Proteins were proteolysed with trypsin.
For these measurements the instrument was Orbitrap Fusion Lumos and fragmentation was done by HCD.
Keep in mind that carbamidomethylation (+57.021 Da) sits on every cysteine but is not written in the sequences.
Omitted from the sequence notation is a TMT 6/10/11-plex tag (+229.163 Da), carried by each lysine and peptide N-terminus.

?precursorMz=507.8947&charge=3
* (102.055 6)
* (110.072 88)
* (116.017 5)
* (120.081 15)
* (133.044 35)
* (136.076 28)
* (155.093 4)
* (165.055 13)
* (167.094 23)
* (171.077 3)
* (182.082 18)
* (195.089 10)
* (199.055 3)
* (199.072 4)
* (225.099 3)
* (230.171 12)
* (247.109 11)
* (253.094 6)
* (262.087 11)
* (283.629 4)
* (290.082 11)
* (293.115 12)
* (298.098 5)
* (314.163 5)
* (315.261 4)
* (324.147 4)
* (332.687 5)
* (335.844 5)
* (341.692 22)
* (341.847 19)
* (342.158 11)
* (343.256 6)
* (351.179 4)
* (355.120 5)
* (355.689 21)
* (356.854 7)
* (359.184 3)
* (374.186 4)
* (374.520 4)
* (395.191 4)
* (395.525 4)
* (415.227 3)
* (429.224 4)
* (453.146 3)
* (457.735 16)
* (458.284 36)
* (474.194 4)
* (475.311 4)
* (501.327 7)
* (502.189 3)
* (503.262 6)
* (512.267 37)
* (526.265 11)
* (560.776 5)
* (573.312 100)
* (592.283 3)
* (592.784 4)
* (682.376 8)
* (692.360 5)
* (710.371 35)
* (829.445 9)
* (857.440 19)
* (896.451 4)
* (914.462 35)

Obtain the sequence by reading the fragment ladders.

For precursor m/z 507.8947 and charge 3+: neutral mass 1520.662 Da.

b ions in order from the N-terminus, measured from a proton (1.007):
b1 343.256: +342.249 = L/I with the terminal +229.16
b2 458.284: +115.028 = D
b3 573.312: +115.028 = D
b4 710.371: +137.059 = H
b5 857.440: +147.069 = F
b6 914.462: +57.022 = G
Between the last b ion and the whole peptide (MH+ - H2O): 589.20 = an unresolved gap

Reading, N- to C-terminus: LDDHFG(589.20 Da) (unresolved stretches are given as masses). L is written for L/I.

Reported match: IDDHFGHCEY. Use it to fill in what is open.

HC[+57.0215]EY accounts for the 589.20 gap (calc. 589.195).
Peptide mass: 1520.656 Da (calculated).

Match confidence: 99%
Fragment assignments: {"immonium E": 102.055, "immonium H": 110.072, "immonium F": 120.081, "immonium C(cam)": 133.044, "immonium Y": 136.076, "GH-CO internal": 167.094, "y1": 182.082, "GH internal": 195.089, "DH-CO internal": 225.099, "tag ion": 230.171, "DH internal": 253.094, "CE-CO internal": 262.087, "CE internal": 290.082, "y2-H2O": 293.115, "HC internal": 298.098, "a1": 315.261, "HFG internal": 342.158, "b1": 343.256, "GHC internal": 355.120, "b4^2": 355.689, "b5^2": 429.224, "y3-H2O": 453.146, "b6^2": 457.735, "b2": 458.284, "FGHC internal": 502.189, "b7^2": 526.265, "b3": 573.312, "a4": 682.376, "b4-H2O": 692.360, "b4": 710.371, "a5": 829.445, "b5": 857.440, "b6-H2O": 896.451, "b6": 914.462}